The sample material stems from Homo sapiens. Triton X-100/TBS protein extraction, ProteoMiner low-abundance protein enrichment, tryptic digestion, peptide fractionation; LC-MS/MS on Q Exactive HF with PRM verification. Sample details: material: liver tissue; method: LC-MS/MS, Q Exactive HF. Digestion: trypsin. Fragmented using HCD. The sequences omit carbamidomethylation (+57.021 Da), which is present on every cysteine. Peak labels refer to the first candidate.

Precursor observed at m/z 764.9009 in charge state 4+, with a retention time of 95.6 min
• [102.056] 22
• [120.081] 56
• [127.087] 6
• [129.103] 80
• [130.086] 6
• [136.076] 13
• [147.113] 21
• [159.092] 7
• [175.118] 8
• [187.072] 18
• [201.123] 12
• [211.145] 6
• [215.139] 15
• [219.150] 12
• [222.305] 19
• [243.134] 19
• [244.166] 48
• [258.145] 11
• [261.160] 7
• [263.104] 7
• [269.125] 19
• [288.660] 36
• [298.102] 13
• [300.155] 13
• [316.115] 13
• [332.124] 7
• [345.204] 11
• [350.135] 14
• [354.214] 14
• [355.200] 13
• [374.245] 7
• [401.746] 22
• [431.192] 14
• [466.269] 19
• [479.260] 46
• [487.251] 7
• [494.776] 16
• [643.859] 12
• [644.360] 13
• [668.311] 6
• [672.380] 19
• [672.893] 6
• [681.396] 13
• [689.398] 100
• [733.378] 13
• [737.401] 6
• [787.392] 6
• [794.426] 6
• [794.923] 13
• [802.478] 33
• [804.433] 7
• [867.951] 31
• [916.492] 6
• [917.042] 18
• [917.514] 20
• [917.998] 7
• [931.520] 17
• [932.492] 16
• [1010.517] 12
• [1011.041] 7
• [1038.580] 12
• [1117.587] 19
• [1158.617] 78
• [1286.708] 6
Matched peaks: y1 147.113; y2 244.166; y4 487.251; y6 733.378; y7 804.433; y11 1158.617; y12 1286.708; y12++ 643.859; y15++ 794.426; y16++ 867.951; y19++ 1010.517; y1-H2O 129.103; y1-NH3 130.086; y3-H2O 354.214; y3-NH3 355.200; y7-NH3 787.392; internal GLS 258.145; internal EGE-H2O 298.102; internal LEG 300.155; internal EGE 316.115; internal FDS-H2O 332.124; internal FDS 350.135; imm(E) 102.056; imm(F) 120.081; y12++ isotope 644.360
Candidate peptides: {"[+42.0106]-M[+15.9949]PGQLPILEGEVFDSVKPGLSAFVDQPK": "fairly high"}
Modifications: acetylation on the N-terminus and oxidation on M1; Calculated mass: 3055.5576 Da; Matched intensity: 44%; Protein: Nucleoside diphosphate phosphatase ENTPD5 (ENTPD5, O75356); Location: 71-98; Species: Homo sapiens; Observed mass: 3055.574 Da